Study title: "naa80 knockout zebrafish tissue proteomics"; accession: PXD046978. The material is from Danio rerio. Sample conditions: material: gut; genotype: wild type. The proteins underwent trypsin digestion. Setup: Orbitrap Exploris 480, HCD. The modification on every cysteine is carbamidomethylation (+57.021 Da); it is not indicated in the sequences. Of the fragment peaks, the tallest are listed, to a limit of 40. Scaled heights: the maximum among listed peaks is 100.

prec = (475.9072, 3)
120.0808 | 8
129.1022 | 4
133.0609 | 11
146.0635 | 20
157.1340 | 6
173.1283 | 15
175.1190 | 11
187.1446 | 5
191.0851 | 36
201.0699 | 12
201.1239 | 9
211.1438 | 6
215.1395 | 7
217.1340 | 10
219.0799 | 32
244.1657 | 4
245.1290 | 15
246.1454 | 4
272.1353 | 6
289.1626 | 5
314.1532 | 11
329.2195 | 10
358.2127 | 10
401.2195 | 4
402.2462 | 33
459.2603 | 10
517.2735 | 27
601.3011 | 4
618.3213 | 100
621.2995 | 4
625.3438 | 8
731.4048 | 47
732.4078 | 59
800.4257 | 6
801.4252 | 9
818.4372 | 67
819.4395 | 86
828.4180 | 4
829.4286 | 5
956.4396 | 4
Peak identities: 120.08 -> immonium F; 129.10 -> y1-H2O; 157.13 -> a2; 244.17 -> y2; 621.30 -> y11^2+; 625.34 -> y5; 956.44 -> y8
First choice: LAGDLSEDPHFPK [90%]
Modified residues: none | Chemical formula: C64H96N16O21 | Mass error: +4.3 ppm | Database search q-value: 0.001 | Precursor neutral mass: 1424.700 Da | Residues the ladder does not order: L1-A2, G3-L5, S6-D8, P9-F11, P12-K13